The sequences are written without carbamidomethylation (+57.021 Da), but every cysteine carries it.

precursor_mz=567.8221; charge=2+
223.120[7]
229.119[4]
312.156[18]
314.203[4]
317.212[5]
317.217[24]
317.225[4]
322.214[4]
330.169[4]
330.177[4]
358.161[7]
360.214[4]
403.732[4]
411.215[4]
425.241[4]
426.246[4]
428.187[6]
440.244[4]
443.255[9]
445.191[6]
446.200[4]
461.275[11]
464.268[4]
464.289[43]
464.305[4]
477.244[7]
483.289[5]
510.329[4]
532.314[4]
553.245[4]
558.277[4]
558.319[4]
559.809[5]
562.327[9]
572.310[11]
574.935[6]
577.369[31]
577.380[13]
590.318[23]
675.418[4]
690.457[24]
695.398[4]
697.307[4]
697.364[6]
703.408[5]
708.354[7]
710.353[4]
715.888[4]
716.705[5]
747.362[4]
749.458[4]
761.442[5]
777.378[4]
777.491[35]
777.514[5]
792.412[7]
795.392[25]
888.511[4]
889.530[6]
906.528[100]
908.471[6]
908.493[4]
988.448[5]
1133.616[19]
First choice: no peptide assigned
Precursor neutral mass: 1133.630 Da

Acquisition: In terms of species, the sample is from Chryseobacterium nematophagum. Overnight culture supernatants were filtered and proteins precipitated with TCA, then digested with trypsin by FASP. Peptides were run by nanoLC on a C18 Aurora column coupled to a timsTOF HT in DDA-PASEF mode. The sample: material: culture supernatant (secreted proteins); time: overnight culture; extract: TCA precipitation. Digested with trypsin. Instrument = timsTOF HT.